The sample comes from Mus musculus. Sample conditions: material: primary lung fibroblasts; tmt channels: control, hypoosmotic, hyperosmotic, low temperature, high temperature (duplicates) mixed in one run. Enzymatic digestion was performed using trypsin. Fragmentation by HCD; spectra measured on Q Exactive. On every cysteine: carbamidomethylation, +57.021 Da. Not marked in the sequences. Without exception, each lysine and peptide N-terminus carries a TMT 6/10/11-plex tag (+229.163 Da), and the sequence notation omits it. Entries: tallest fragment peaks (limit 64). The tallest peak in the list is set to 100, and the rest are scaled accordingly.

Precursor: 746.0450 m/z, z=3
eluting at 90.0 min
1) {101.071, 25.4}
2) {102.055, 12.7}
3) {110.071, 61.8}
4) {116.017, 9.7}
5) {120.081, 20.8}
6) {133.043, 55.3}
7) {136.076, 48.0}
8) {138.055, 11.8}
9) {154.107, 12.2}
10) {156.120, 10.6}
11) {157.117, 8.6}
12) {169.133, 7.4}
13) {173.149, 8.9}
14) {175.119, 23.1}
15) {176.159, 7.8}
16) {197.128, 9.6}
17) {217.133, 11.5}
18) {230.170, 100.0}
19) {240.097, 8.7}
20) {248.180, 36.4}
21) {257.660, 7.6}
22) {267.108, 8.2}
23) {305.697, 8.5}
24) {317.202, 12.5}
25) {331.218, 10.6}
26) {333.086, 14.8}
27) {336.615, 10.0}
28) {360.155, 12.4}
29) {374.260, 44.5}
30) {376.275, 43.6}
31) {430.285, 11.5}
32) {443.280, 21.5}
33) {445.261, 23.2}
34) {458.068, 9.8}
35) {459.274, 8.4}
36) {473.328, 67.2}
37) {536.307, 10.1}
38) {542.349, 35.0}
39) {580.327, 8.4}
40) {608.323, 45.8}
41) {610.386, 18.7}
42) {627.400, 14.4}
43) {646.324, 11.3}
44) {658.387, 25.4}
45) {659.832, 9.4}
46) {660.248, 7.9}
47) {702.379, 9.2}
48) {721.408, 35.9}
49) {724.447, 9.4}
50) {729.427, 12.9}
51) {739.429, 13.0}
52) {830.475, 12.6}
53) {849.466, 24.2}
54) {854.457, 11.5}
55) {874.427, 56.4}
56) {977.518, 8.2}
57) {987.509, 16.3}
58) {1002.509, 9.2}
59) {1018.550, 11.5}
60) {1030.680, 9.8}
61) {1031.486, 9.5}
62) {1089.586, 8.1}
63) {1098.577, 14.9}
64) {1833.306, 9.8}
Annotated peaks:
y1 175.119
y6 658.387
y7 729.427
y8 830.475
y10 1018.550
y11 1089.586
b3 443.280
b4 542.349
b5 702.379
b7 874.427
b8 987.509
Imm-C(cam) 133.043
cleaved tag 230.170
Suggested sequence: GGVVCGDLCASTTAPVVSTR
Certainty: 99%
Close rivals: -
Chemical formula: C89[13C]4H159N26[15N]O32S2 | Calculated monoisotopic mass: 2235.1190 Da | Mass error: -2.6 ppm | Bond coverage: 11 of 19 | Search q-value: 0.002